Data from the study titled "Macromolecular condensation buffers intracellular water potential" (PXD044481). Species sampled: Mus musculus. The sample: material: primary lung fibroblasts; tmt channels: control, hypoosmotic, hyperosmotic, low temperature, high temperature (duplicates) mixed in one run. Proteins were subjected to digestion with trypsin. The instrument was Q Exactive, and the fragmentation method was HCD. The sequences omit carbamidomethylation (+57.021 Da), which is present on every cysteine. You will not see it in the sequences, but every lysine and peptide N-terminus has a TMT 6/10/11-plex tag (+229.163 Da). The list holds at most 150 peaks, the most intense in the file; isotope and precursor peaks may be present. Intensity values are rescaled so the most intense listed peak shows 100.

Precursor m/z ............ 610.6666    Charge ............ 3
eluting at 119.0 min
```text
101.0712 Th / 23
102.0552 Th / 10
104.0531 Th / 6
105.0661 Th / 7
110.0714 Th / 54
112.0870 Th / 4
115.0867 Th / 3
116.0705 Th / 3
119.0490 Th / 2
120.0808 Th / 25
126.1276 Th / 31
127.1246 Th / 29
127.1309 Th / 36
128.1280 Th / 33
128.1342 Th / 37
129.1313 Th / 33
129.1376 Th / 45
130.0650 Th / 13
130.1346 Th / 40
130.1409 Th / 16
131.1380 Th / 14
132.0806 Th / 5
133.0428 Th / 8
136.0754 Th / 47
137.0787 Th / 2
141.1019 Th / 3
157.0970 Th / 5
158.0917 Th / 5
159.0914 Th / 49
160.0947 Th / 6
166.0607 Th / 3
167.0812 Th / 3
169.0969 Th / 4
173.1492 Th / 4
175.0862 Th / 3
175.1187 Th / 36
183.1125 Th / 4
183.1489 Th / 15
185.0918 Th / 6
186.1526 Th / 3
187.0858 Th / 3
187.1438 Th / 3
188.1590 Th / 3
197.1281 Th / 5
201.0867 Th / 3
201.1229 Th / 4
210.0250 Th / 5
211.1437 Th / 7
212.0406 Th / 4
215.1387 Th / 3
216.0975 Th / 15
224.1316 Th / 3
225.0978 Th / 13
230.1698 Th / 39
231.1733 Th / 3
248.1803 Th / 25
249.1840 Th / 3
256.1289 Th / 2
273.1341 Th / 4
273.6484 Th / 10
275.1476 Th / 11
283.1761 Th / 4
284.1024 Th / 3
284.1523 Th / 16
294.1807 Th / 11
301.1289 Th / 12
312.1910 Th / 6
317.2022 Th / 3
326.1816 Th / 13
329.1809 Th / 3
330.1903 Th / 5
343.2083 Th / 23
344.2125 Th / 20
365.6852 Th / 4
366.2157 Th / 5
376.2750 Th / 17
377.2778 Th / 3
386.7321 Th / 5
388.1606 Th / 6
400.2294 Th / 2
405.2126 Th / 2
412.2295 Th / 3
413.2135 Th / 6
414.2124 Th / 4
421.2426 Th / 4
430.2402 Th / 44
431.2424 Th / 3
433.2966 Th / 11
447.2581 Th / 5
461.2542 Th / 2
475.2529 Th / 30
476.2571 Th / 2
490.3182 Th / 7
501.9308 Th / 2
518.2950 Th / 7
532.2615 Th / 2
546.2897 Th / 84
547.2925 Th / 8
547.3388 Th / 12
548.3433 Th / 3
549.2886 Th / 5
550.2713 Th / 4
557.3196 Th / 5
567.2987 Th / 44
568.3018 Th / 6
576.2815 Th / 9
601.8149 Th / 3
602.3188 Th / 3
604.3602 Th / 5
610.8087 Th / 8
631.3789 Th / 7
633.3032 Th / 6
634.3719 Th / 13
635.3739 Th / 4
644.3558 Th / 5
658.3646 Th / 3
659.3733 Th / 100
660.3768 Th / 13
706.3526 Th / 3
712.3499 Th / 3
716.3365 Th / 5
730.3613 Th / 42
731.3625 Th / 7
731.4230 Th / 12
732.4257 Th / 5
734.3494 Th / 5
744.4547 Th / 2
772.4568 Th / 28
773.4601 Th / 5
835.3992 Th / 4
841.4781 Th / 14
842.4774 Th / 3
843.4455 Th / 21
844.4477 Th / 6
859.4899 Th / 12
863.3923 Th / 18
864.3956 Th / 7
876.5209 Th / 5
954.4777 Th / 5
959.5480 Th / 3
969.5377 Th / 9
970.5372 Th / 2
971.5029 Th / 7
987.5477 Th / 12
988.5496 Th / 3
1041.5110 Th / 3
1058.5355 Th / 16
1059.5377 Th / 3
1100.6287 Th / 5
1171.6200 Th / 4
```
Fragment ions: 175.1187 [y1 +R] | 343.2083 [y3 +PA] | 430.2402 [y4 +S] | 567.2987 [y5 +H] | 284.1523 [y5²⁺] | 730.3613 [y6 +Y] | 365.6852 [y6²⁺] | 843.4455 [y7 +L] | 971.5029 [y8 +Q] | 1058.5355 [y9 +S] | 1171.6200 [y10 +L] | 475.2529 [b2 +NM] | 546.2897 [b3 +A] | 659.3733 [b4 +L] | 772.4568 [b5 +L] | 859.4899 [b6 +S] | 987.5477 [b7 +Q] | 1100.6287 [b8 +L] | 158.0917 [y1-NH3] | 326.1816 [y3-NH3] | 412.2295 [y4-H2O] | 413.2135 [y4-NH3] | 549.2886 [y5-H2O] | 550.2713 [y5-NH3] | 275.1476 [y5-H2O²⁺] | 712.3499 [y6-H2O] | 954.4777 [y8-NH3] | 1041.5110 [y9-NH3] | 841.4781 [b6-H2O] | 969.5377 [b7-H2O] | 447.2581 [a2] | 518.2950 [a3] | 631.3789 [a4] | 959.5480 [a7] | 141.1019 [int(PA-CO)] | 157.0970 [int(SP-CO)] | 167.0812 [int(SP-H2O)] | 169.0969 [int(PA)] | 183.1125 [int(LS-H2O)] | 185.0918 [int(SP)] | 201.1229 [int(LS)] | 216.0975 [int(SQ)] | 225.0978 [int(HS)] | 256.1289 [int(SPA)] | 273.1341 [int(YH-CO)] | 301.1289 [int(YH)] | 329.1809 [int(LSQ)] | 388.1606 [int(YHS)] | 405.2126 [int(QLY)] | 414.2124 [int(LYH)] | 101.0712 [Q immonium] | 104.0531 [M immonium] | 110.0714 [H immonium] | 112.0870 [R-NH3 immonium] | 136.0754 [Y immonium] | 230.1698 [whole tag] | 126.1276 [reporter ion] | 127.1246 [reporter ion] | 127.1309 [reporter ion] | 128.1280 [reporter ion] | 128.1342 [reporter ion] | 129.1313 [reporter ion] | 129.1376 [reporter ion] | 130.1346 [reporter ion] | 130.1409 [reporter ion] | 131.1380 [reporter ion] | 137.0787 [Y immonium isotope] | 231.1733 [whole tag isotope] | 431.2424 [y4 isotope] | 476.2571 [b2 isotope] | 547.2925 [b3 isotope] | 568.3018 [y5 isotope] | 660.3768 [b4 isotope] | 731.3625 [y6 isotope] | 773.4601 [b5 isotope] | 842.4774 [b6-H2O isotope] | 844.4477 [y7 isotope] | 970.5372 [b7-H2O isotope] | 988.5496 [b7 isotope] | 1059.5377 [y9 isotope]
Candidates, best first: {"NMALLSQLYHSPAR": "99%"}
Mods: only the fixed ones | Theoretical neutral mass: 1828.9821 Da | Matched intensity: 72% | Bonds covered: 11 of 13 | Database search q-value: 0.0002 | Source protein: ELAV-like protein 1 (Elavl1, P70372) | Residues: 192-205 | Measured neutral mass: 1828.978 Da | Order not fixed by the main ion series: N1-M2, P12-A13